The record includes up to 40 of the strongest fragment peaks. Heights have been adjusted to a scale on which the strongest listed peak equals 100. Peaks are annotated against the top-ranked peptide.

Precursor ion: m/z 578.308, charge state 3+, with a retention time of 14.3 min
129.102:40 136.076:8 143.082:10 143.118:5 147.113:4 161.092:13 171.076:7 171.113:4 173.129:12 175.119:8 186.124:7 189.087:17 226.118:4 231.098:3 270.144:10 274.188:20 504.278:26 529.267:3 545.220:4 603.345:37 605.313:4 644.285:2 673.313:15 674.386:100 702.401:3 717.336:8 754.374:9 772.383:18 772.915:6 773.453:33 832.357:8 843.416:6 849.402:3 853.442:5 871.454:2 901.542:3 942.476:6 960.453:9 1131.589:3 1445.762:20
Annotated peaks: [(143.118, "int VA-CO"), (161.092, "a2"), (171.076, "b2-H2O"), (171.113, "int VA"), (175.119, "y1"), (186.124, "int GK"), (189.087, "b2"), (231.098, "int TE"), (270.144, "b3-H2O"), (274.188, "y2"), (504.278, "y4"), (603.345, "y5"), (674.386, "y6"), (717.336, "b7"), (772.915, "y14++"), (773.453, "y7"), (832.357, "b8"), (901.542, "y8"), (960.453, "b9"), (1131.589, "y10"), (1445.762, "y13")]
Suggested sequence: STVGKEDDKVAVTEVR, probability 99%
PTMs: none | Theoretical neutral mass: 1731.9003 Da | Intensity explained: 69% | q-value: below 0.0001 | Source protein: Acetoacetyl-CoA synthetase (SMACR_04065, A0A8S8ZZH3) | Protein positions: 178-193 | Neutral mass: 1731.902 Da | Residues whose order the peaks leave open: S1-T2, G4-E6, T13-E14

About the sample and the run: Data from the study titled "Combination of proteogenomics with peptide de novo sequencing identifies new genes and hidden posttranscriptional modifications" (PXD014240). The specimen is from Sordaria macrospora. Experimental condition: strain: R19027 (wild type); genotype: wild type; genome: PRJNA391581; material: mycelium; time: 7 days; medium: BMM liquid medium; method: trypsin digestion, pH 8. Enzymatic digestion was performed using trypsin.